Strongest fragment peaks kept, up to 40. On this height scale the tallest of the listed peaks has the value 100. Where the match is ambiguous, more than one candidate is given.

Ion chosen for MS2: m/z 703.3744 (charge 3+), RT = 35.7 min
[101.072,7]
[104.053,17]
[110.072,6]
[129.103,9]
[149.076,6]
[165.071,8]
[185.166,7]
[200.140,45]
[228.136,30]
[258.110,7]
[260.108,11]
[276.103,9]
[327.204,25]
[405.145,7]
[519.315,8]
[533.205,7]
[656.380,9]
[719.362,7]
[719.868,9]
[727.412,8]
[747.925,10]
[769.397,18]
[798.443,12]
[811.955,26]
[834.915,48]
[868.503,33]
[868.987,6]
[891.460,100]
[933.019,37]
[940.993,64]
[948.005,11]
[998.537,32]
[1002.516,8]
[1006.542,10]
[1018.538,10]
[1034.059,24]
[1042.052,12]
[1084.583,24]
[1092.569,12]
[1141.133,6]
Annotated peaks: imm Q (101.072), imm M (104.053), a2 (200.140), b2 (228.136), b3 (327.204), y13 2+ (769.397), y14 2+ (834.915), y15 2+ (891.460), y16 2+ (940.993), y9 (1018.538)
Ranking:
- NLVLMESRFPSEAQLAFR, 0.90
Formula: C94H150N26O27S | Mass error: +6.1 ppm | Backbone bonds with an ion: 5 of 17 | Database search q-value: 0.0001 | Precursor neutral mass: 2107.101 Da | Residues whose order the peaks leave open: N1-L2, E6-F9, P10-R18
Likely co-fragmented peptide: M(ox)QEQITAMELQNLREAIAAHTLSAK, 4+, precursor 704.11. Ions: b2 (276.103), b3 (405.145), y5 (519.315), b4 (533.205), y6 (656.380), y7 (727.412)

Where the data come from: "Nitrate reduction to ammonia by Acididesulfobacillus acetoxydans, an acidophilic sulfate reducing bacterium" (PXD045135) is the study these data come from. The sample was obtained from Acididesulfobacillus acetoxydans. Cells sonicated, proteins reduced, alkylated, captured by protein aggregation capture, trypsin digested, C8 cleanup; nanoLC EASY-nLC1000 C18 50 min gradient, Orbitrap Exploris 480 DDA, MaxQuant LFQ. The protease here was trypsin. Note that the data were acquired on Orbitrap Exploris 480 with HCD fragmentation.